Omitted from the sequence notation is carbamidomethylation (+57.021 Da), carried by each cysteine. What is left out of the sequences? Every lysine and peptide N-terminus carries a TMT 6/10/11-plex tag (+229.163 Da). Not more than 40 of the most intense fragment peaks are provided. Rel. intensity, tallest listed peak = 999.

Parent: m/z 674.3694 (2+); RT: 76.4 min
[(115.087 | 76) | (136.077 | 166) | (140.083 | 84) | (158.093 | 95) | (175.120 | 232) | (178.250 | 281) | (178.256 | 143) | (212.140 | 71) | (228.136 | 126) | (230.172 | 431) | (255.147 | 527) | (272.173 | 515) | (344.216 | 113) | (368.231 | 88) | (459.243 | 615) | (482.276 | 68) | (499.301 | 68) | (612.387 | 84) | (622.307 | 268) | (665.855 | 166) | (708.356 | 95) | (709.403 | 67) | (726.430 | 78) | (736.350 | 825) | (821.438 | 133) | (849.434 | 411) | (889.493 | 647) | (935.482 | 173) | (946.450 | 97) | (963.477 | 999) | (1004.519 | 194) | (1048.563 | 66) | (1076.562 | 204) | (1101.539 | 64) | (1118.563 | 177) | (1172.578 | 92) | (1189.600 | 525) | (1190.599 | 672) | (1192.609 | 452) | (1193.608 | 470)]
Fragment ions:
175.12: y1 +R
272.17: y2 +P
499.30: y4 +NI
612.39: y5 +L
726.43: y6 +N
889.49: y7 +Y
1004.52: y8 +D
344.22: b1 +N
459.24: b2 +D
622.31: b3 +Y
736.35: b4 +N
849.43: b5 +L
963.48: b6 +N
1076.56: b7 +I
158.09: y1-NH3
255.15: y2-NH3
368.23: y3-NH3
482.28: y4-NH3
709.40: y6-NH3
946.45: b6-NH3
708.36: a4
821.44: a5
935.48: a6
1048.56: a7
665.86: p-NH3++
228.14: int. NL
136.08: imm Y
230.17: tag ion
Ranking:
1) NDYNLNIPR: near certain
Modified residues: only the fixed ones | Elemental formula: C56[13C]4H95N16[15N]O18 | Theoretical neutral mass: 1346.7146 Da | Explained intensity: 71% | Bond coverage: 8 of 8 | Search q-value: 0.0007 | Species: Desulfitobacterium hafniense | Order not fixed by the main ion series: none

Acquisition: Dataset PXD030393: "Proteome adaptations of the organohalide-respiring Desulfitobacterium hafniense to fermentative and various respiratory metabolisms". Sampled organism(s): Desulfitobacterium hafniense DCB-2. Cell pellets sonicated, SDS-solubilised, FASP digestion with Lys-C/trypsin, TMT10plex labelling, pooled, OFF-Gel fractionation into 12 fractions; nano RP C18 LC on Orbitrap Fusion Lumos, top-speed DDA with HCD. Conditions of this sample: strain: DCB-2; material: cells; extract: OFF-Gel peptide fraction; fraction: 08. Proteins were cut into peptides with trypsin. For these measurements the instrument was Orbitrap Fusion Lumos and fragmentation was done by HCD.